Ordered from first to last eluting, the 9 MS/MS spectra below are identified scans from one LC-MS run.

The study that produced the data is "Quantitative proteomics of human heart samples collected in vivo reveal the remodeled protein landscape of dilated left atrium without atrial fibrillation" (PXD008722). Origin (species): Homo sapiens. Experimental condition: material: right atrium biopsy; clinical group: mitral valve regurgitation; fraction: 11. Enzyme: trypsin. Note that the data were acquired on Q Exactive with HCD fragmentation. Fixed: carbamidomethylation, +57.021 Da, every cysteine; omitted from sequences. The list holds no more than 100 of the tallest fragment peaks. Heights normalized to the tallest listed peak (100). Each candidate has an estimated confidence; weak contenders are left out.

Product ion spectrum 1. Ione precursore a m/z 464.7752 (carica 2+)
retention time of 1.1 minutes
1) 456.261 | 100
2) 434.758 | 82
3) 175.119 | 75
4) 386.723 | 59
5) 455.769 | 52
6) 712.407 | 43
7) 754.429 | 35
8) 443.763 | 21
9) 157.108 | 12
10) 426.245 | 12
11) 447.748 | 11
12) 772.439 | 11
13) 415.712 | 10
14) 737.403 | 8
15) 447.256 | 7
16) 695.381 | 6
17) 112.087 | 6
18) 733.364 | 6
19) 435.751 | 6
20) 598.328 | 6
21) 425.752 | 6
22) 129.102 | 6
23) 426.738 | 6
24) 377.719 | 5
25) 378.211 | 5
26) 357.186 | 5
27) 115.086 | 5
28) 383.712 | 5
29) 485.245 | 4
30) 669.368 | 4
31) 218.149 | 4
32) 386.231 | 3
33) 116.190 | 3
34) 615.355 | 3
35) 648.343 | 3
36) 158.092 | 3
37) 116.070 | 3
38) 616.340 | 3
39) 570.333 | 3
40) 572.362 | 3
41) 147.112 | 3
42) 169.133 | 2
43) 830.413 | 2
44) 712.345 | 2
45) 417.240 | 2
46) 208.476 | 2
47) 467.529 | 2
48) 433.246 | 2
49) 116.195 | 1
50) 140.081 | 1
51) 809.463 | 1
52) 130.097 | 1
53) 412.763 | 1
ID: RAEQLRR, probability 85% or another sequence or form, probability 15%
Peak labels:
y1	175.119
y4	572.362
y6	772.439
y6^2+	386.723
b3	357.186
b4	485.245
b5	598.328
b6	754.429
b6^2+	377.719
y1-H2O	157.108
y1-NH3	158.092
y6-NH3^2+	378.211
b6-NH3	737.403
a5	570.333
precursor-H2O^2+	455.769
precursor-NH3^2+	456.261
immonium R-NH3	112.087

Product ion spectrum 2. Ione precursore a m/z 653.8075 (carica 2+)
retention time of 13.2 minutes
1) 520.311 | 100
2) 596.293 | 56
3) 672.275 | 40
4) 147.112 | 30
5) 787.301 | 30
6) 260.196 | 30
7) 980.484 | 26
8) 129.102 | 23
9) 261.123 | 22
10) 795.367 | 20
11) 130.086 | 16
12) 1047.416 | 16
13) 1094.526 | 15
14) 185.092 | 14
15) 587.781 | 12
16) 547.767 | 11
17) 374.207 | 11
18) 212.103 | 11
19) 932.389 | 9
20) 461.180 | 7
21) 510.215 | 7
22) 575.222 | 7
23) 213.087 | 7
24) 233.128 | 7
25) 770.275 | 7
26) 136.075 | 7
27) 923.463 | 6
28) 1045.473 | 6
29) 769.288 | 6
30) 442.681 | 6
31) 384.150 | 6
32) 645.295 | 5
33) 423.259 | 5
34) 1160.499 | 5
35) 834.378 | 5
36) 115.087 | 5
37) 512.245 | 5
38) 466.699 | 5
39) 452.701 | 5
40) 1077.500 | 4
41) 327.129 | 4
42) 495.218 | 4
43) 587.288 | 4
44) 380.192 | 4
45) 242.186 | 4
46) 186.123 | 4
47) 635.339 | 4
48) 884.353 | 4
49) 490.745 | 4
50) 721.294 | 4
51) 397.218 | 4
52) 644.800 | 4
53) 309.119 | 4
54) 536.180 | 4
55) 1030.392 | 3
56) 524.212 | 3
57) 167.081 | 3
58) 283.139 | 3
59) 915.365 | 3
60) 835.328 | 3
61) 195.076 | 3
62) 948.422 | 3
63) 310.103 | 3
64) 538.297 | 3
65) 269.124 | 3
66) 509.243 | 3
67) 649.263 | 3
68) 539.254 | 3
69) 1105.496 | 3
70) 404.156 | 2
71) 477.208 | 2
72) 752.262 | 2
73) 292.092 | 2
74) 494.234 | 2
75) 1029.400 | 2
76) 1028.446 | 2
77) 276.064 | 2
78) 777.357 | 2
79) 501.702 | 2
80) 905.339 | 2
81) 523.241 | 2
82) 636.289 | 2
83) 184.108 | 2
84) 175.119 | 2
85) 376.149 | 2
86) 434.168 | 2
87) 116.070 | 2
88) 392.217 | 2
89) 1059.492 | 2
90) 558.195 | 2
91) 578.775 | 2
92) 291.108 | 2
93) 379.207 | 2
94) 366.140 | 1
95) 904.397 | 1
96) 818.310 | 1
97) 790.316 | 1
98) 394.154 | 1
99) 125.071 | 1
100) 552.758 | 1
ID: DPNGKCDPYIK, probability 99%
Peak labels:
y1	147.112
y2	260.196
y3	423.259
y4	520.311
y5	635.339
y6	795.367
y7	923.463
y8	980.484
y8^2+	490.745
y9	1094.526
y9^2+	547.767
y10^2+	596.293
b2	213.087
b3	327.129
b4	384.150
b5	512.245
b6	672.275
b7	787.301
b7^2+	394.154
b8	884.353
b8^2+	442.681
b9	1047.416
b9^2+	524.212
b10	1160.499
y1-H2O	129.102
y1-NH3	130.086
y2-H2O	242.186
y6-H2O	777.357
y9-NH3	1077.500
y9-NH3^2+	539.254
y10-H2O^2+	587.288
y10-NH3^2+	587.781
b2-H2O	195.076
b3-H2O	309.119
b3-NH3	310.103
b4-H2O	366.140
b5-H2O	494.234
b5-NH3	495.218
b7-H2O	769.288
b7-NH3	770.275
b8-NH3^2+	434.168
b9-H2O	1029.400
b9-NH3	1030.392
a2	185.092
precursor-H2O^2+	644.800
precursor-NH3^2+	645.295
internal PN-CO	184.108
internal GK	186.123
internal PN	212.103
internal PY-CO	233.128
internal PY	261.123
internal PNG	269.124
internal CD	276.064
internal PYI	374.207
internal DPY	376.149
internal PNGK	397.218
internal KCD	404.156
internal GKCD	461.180
internal CDPY	536.180
immonium Y	136.075

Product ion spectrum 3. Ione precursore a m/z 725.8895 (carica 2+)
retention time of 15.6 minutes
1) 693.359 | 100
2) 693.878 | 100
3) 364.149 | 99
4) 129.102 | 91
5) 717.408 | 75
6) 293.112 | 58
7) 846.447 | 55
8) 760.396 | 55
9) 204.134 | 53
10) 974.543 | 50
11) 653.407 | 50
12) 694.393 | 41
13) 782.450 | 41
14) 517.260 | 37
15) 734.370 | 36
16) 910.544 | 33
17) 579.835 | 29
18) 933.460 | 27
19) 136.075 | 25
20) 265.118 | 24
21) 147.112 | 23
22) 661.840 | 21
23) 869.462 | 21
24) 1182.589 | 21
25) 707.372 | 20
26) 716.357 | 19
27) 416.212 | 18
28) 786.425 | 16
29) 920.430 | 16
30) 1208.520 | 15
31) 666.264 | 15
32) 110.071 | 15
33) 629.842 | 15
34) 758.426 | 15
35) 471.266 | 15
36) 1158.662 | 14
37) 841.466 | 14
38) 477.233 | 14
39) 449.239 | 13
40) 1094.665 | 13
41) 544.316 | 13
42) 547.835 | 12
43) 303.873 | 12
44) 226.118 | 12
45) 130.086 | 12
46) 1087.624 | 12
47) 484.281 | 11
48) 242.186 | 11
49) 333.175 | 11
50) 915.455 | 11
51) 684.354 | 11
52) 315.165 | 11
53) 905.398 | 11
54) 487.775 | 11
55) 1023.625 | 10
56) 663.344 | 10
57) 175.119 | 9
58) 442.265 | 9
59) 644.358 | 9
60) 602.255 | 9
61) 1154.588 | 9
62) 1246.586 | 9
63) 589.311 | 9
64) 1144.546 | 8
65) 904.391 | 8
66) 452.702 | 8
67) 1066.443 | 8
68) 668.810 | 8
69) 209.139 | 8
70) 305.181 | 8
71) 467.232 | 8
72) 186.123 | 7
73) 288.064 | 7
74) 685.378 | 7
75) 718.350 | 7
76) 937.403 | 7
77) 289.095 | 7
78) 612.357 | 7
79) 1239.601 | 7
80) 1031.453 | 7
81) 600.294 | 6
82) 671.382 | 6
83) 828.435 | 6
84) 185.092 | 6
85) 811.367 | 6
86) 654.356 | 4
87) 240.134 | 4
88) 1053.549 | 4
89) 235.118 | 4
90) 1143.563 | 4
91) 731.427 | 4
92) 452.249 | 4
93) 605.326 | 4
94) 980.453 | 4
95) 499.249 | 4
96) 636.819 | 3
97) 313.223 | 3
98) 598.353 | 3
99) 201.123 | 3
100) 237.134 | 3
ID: YEALKEPM[Oxidation]VARK, probability 99%
Peak labels:
y1	147.112
y6	717.408
y7	846.447
y8	974.543
y8^2+	487.775
y9	1087.624
y9^2+	544.316
y10	1158.662
y10^2+	579.835
y11^2+	644.358
b2	293.112
b3	364.149
b4	477.233
b5	605.326
b6	734.370
b7^2+	416.212
y1-H2O	129.102
y1-NH3	130.086
y6-CH4SO	653.407
y7-CH4SO	782.450
y7-H2O	828.435
y8-CH4SO	910.544
y9-CH4SO	1023.625
y10-CH4SO	1094.665
y10-CH4SO^2+	547.835
y11-CH4SO^2+	612.357
b6-H2O	716.357
a2	265.118
a4	449.239
internal ALK	313.223
internal EALK	442.265
immonium Y	136.075

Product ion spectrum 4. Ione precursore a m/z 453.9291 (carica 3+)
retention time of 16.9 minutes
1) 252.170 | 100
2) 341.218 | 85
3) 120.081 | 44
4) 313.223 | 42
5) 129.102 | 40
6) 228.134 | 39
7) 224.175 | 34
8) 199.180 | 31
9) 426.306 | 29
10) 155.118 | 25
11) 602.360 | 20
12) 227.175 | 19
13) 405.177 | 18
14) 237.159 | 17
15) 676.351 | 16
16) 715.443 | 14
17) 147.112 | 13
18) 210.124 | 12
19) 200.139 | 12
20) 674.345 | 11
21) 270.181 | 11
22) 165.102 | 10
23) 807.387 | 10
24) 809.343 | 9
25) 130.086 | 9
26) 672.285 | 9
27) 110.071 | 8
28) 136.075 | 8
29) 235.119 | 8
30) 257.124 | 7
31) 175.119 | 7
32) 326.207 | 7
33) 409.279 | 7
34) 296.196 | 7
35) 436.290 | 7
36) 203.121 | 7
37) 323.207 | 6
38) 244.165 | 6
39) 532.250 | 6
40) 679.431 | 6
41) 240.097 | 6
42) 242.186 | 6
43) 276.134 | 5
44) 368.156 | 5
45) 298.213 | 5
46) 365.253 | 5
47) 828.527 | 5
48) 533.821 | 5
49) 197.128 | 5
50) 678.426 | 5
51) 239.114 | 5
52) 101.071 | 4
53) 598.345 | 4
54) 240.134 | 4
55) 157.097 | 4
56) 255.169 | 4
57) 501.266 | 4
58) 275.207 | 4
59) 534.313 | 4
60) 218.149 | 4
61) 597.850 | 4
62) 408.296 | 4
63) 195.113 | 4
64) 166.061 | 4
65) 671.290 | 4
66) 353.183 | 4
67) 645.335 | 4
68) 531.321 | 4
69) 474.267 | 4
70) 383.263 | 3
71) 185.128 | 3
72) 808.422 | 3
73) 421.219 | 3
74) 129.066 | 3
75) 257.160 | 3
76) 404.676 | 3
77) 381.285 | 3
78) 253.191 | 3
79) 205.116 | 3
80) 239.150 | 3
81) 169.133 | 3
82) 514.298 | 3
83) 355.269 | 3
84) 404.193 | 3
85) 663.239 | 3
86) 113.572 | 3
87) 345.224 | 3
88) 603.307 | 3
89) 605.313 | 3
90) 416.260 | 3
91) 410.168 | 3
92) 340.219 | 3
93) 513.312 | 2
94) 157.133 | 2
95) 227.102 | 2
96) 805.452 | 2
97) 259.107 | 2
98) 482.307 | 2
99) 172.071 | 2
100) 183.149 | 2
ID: FQQQILAQQKK, probability 90%
Peak labels:
y1	147.112
y2	275.207
y4	531.321
y5	602.360
y6	715.443
y7	828.527
b2	276.134
b3	404.193
b4	532.250
b5	645.335
y1-H2O	129.102
y1-NH3	130.086
y4-H2O	513.312
y4-NH3	514.298
y9-NH3^2+	534.313
y10-NH3^2+	598.345
b2-NH3	259.107
immonium Q	101.071
immonium F	120.081

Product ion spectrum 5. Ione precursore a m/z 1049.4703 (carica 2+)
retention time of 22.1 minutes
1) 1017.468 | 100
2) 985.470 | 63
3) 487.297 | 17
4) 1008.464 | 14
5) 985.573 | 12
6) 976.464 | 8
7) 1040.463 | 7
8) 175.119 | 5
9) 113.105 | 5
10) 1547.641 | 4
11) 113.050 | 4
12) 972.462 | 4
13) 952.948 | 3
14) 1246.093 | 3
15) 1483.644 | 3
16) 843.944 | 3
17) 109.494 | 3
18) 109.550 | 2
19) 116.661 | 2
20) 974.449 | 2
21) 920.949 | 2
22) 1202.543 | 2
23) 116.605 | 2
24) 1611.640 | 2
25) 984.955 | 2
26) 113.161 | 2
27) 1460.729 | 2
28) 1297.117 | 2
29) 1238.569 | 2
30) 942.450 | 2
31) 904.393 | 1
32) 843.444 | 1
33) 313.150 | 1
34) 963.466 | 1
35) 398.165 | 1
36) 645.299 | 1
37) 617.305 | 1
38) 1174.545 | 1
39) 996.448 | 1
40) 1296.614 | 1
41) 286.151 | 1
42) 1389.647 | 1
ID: EREMVATQQEM[Oxidation]M[Oxidation]DAQLR, probability 90%
Peak labels:
y1	175.119
y4	487.297
y16^2+	984.955
b2	286.151
b5	645.299
b10	1202.543
b13	1611.640
y12-CH4SO	1389.647
y16-CH4SO^2+	952.948
b3-NH3	398.165
b13-CH4SO	1547.641
a5	617.305
a10	1174.545
precursor-CH4SO^2+	1017.468
precursor-H2O^2+	1040.463

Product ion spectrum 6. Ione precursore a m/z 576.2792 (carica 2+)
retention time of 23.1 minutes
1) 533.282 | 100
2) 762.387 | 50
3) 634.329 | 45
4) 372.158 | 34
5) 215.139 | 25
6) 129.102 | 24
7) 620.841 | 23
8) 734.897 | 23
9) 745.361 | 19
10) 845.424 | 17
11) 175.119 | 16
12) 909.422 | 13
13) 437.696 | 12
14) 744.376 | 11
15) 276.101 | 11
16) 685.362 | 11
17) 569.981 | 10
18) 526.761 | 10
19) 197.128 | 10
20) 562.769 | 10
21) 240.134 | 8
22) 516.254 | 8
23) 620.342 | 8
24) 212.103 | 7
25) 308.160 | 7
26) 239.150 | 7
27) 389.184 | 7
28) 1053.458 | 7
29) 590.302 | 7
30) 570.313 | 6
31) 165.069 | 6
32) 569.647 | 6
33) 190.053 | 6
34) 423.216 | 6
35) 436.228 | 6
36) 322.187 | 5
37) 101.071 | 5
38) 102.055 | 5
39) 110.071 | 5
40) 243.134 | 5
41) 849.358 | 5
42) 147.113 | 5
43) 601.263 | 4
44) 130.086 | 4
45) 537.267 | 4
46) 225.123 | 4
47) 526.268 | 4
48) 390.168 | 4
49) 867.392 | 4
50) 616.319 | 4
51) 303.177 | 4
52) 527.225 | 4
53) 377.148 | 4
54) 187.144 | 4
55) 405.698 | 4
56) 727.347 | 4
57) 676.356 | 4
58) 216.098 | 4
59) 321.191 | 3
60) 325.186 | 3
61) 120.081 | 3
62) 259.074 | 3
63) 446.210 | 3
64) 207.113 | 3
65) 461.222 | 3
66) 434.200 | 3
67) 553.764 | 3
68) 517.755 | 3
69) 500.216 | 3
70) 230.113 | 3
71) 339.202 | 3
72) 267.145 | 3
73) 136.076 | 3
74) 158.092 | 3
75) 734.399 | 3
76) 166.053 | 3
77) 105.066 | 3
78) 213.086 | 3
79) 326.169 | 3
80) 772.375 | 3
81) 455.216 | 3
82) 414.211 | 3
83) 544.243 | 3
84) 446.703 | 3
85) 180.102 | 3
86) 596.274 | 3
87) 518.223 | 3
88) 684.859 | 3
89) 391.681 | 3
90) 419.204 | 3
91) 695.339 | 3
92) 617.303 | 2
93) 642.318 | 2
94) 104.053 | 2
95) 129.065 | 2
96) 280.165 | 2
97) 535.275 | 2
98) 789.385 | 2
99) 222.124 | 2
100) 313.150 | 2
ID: ELM[Oxidation]QTPNFR, probability 99%
Peak labels:
y1	175.119
y2	322.187
y3	436.228
y4	533.282
y4^2+	267.145
y5	634.329
y6	762.387
y7	909.422
y7^2+	455.216
b2	243.134
b3	390.168
b4	518.223
y1-NH3	158.092
y3-NH3	419.204
y4-NH3	516.254
y5-H2O	616.319
y5-NH3	617.303
y6-H2O	744.376
y6-NH3	745.361
y7-CH4SO	845.424
y7-CH4SO^2+	423.216
y7-H2O^2+	446.210
y7-NH3^2+	446.703
b2-H2O	225.123
b3-CH4SO	326.169
b3-H2O	372.158
b4-H2O	500.216
b5-H2O	601.263
a1	102.055
a2	215.139
internal PN	212.103
internal QT	230.113
internal M[Oxidation]Q	276.101
internal TPN	313.150
internal M[Oxidation]QT	377.148
internal LM[Oxidation]Q	389.184
immonium Q	101.071
immonium M	104.053
immonium F	120.081

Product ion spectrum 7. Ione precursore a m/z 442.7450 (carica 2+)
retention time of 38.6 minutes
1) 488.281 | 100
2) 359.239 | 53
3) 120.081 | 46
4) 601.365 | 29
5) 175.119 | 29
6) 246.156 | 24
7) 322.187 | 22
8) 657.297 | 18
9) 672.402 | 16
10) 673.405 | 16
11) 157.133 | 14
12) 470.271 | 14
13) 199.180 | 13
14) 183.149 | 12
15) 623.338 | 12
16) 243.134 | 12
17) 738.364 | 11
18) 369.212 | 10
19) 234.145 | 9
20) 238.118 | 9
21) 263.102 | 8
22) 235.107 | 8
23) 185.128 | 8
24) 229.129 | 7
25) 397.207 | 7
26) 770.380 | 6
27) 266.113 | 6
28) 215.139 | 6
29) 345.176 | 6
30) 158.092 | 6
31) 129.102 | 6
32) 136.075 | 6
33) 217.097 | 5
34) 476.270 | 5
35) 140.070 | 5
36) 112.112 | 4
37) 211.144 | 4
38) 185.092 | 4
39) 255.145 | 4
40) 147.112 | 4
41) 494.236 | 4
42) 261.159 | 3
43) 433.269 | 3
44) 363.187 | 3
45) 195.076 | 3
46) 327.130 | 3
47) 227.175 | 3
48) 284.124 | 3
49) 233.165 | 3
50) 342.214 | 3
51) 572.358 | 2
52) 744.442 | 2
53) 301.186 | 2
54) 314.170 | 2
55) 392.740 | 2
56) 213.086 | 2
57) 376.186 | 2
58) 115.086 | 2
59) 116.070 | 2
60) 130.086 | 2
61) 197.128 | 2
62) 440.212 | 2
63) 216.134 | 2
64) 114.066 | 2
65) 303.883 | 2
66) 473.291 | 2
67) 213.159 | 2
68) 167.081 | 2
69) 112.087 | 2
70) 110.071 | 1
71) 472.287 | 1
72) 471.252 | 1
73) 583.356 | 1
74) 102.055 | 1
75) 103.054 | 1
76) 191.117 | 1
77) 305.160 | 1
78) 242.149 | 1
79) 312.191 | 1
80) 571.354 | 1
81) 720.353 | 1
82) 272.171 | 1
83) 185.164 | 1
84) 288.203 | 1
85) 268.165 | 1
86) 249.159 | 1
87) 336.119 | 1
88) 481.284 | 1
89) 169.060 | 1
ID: [Gln->pyro-Glu]-QTALELAR, probability 99%
Peak labels:
y1	175.119
y2	246.156
y3	359.239
y4	488.281
y5	601.365
y5^2+	301.186
y6	672.402
b2	213.086
b3	284.124
b4	397.207
y1-NH3	158.092
y2-NH3	229.129
y3-NH3	342.214
y4-H2O	470.271
y4-NH3	471.252
y5-H2O	583.356
b2-H2O	195.076
b3-H2O	266.113
a2	185.092
a4	369.212
internal AL-CO	157.133
internal AL	185.128
internal LE-CO	215.139
internal LE	243.134
internal ALE	314.170
immonium E	102.055
immonium R-NH3	112.087

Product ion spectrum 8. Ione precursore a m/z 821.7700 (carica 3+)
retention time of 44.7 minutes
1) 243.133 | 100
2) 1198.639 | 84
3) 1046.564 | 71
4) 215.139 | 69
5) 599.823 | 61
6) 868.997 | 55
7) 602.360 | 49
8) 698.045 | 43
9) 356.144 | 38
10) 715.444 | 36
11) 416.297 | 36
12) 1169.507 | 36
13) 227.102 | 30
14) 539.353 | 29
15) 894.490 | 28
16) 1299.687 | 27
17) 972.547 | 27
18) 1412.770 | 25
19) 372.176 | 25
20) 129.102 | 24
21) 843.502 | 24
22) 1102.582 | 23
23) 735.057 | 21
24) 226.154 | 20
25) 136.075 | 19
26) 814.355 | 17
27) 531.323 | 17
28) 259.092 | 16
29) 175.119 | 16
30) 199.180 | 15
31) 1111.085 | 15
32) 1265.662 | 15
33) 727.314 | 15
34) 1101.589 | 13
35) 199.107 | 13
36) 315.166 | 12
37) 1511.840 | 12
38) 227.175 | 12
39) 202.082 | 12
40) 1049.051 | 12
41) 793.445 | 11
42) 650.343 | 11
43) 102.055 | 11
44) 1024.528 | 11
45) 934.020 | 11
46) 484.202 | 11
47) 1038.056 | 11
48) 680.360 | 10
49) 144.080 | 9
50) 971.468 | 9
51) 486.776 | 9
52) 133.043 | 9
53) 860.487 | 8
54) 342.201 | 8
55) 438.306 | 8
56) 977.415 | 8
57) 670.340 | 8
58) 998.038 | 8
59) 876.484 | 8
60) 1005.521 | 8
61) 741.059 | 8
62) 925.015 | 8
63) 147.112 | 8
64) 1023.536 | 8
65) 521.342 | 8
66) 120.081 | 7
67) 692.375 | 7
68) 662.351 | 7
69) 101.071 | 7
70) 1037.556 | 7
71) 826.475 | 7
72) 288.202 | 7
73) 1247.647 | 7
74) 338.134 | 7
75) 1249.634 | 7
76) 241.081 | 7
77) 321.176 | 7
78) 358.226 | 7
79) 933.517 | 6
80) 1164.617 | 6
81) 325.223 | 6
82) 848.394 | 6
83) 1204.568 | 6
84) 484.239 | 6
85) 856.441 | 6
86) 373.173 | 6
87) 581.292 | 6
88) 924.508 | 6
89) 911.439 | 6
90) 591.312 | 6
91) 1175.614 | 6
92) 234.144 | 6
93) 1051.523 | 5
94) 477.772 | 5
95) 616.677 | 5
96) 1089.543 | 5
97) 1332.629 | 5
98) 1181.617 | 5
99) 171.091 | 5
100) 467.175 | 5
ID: LEEPEEPKVLTPEEQLADKLR, probability 99%
Peak labels:
y1	175.119
y2	288.202
y3	416.297
y4	531.323
y5	602.360
y6	715.444
y6^2+	358.226
y7	843.502
y8	972.547
y8^2+	486.776
y9	1101.589
y10	1198.639
y10^2+	599.823
y11	1299.687
y11^2+	650.343
y12	1412.770
y13	1511.840
y15^2+	868.997
y16^2+	933.517
y17^2+	998.038
y18^2+	1046.564
y18^3+	698.045
y19^2+	1111.085
y19^3+	741.059
y20^2+	1175.614
b2	243.133
b3	372.176
b6	727.314
b9	1051.523
b10	1164.617
b11	1265.662
y7-NH3	826.475
y8-H2O^2+	477.772
y10-NH3	1181.617
y10-NH3^2+	591.312
y15-NH3^2+	860.487
y16-H2O^2+	924.508
y18-H2O^2+	1037.556
y18-NH3^2+	1038.056
y19-NH3^2+	1102.582
b11-H2O	1247.647
a2	215.139
a9	1023.536
internal TP	199.107
internal PK	226.154
internal EP	227.102
internal EE-H2O	241.081
internal EE	259.092
internal ADK	315.166
internal PKV	325.223
internal EEP-H2O	338.134
internal EEP	356.144
internal PKVL	438.306
internal PEEQ	484.202
internal EEPK	484.239
internal PKVLT	539.353
internal PEEPK	581.292
internal PEEPKV	680.360
immonium Q	101.071
immonium E	102.055
y16-H2O^2+ M+1	925.015
y16^2+ M+1	934.020

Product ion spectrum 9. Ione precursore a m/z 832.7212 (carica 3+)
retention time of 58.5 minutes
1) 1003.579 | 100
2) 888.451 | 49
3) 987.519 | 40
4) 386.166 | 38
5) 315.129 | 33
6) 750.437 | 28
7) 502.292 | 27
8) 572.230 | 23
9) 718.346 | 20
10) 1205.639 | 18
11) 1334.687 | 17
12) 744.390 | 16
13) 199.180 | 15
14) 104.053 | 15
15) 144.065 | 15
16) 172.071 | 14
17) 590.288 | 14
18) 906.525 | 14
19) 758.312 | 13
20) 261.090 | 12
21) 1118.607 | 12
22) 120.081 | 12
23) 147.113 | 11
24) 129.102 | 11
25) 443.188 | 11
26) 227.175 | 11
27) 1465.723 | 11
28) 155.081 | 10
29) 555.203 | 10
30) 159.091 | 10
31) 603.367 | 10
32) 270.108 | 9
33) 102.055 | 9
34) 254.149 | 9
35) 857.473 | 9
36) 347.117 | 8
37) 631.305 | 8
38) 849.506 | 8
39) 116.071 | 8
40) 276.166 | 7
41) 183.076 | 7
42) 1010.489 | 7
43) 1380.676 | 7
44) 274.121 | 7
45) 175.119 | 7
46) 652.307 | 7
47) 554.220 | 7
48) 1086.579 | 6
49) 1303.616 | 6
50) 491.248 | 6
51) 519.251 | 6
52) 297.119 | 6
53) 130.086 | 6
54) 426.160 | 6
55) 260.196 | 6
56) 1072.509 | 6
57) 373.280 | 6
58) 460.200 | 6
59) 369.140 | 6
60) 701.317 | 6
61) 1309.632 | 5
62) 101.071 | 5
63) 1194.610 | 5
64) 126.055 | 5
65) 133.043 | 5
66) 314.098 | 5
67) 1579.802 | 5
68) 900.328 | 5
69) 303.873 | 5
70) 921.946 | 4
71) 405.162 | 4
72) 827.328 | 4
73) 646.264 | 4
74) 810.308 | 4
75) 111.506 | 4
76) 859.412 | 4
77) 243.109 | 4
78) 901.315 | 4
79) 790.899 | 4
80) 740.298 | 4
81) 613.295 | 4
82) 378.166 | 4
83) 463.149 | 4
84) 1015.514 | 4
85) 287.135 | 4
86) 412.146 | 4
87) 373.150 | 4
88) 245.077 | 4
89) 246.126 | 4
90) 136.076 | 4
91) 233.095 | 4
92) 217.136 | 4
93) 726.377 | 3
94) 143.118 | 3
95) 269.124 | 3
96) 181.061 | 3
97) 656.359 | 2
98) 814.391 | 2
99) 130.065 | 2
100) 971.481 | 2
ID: [Acetyl]-TGNAGEWCLMESDPGVFTELIK, probability 99%
Peak labels:
y1	147.113
y2	260.196
y3	373.280
y5	603.367
y6	750.437
y7	849.506
y8	906.525
y9	1003.579
y9^2+	502.292
y10	1118.607
y11	1205.639
y12	1334.687
y13	1465.723
b1	144.065
b3	315.129
b4	386.166
b5	443.188
b6	572.230
b7	758.312
y1-H2O	129.102
y1-NH3	130.086
b2-H2O	183.076
b3-H2O	297.119
b4-NH3	369.140
b5-NH3	426.160
b6-H2O	554.220
b6-NH3	555.203
b7-H2O	740.298
b8-H2O	900.328
b8-NH3	901.315
a1	116.071
a3	287.135
internal PG	155.081
internal GN	172.071
internal LI-CO	199.180
internal LI	227.175
internal ME-CO	233.095
internal GNA	243.109
internal CL-CO	246.126
internal PGV	254.149
internal ME	261.090
internal DPG	270.108
internal CL	274.121
internal WC	347.117
internal GEW	373.150
internal FTE	378.166
internal CLM	405.162
internal WCL	460.200
internal MESD	463.149
internal FTEL	491.248
internal PGVFTE	631.305
immonium E	102.055
immonium M	104.053
immonium F	120.081
immonium C(cam)	133.043
immonium W	159.091